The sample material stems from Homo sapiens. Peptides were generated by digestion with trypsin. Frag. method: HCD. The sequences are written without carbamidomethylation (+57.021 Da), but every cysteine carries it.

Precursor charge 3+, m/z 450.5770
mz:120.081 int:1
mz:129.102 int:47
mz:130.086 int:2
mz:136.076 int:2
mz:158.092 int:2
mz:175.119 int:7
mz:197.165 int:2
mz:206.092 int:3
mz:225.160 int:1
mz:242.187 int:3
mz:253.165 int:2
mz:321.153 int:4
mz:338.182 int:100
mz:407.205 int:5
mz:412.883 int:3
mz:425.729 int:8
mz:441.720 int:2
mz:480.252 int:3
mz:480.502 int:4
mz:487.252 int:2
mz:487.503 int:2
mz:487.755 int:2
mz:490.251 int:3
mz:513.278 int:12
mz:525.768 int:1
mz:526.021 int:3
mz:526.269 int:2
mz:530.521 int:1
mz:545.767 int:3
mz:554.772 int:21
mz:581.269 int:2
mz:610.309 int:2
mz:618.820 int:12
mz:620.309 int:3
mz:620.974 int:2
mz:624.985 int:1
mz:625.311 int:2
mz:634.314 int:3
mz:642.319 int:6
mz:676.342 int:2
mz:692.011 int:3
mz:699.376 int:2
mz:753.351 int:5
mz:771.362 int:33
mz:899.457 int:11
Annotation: imm(Y) at 136.076, y1-NH3 at 158.092, y1 at 175.119, b2-NH3 at 225.160, b2 at 242.187, y2-NH3 at 321.153, y2 at 338.182, y9^3 at 412.883, y6^2 at 425.729, y7^2 at 490.251, internal LRQD at 513.278, y8-H2O^2 at 545.767, y8^2 at 554.772, y4 at 581.269, y9-NH3^2 at 610.309, y9^2 at 618.820
Best hit: LKEELRQDYR 0.99
Modifications: none
Monoisotopic mass: 1348.7099 Da
Precursor error: -0.5 ppm
Bond coverage: 7 of 9
Protein's organism: Homo sapiens
Stretches of unproven order: L5-R6, Q7-D8